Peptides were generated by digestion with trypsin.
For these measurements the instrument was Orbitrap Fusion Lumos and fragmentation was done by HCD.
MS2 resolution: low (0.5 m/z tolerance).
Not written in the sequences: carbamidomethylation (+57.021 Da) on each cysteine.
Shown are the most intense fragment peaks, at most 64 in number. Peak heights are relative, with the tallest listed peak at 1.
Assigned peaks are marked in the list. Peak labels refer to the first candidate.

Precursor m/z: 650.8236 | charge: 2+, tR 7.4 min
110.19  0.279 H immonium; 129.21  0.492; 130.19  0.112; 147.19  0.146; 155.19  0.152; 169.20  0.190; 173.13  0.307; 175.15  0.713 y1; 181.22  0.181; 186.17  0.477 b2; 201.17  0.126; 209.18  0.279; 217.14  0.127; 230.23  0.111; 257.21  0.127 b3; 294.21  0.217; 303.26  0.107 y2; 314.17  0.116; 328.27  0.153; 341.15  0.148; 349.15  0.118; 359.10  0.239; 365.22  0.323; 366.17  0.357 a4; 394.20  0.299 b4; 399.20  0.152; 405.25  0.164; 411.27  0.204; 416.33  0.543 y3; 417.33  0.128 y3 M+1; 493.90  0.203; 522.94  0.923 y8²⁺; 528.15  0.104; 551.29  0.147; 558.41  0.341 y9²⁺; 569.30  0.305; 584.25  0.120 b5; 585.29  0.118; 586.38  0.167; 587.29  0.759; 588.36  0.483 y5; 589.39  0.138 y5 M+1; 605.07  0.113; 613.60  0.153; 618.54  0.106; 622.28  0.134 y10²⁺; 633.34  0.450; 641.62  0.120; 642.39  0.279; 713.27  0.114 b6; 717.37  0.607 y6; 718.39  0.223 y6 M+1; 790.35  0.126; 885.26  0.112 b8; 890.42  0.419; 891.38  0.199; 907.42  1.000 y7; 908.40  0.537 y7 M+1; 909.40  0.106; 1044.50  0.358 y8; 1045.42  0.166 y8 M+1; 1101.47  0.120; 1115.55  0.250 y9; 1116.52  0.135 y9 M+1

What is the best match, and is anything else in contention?
GQAHW[Trp->Kynurenin]EGDIKR
Probability: 90%

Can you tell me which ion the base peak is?
m/z 907.42 corresponds to y7, i.e. the last 7 residues (WEGDIKR), charge 1+.

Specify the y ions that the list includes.
y1, y2, y3, y5, y6, y7, y8, y9 and y10.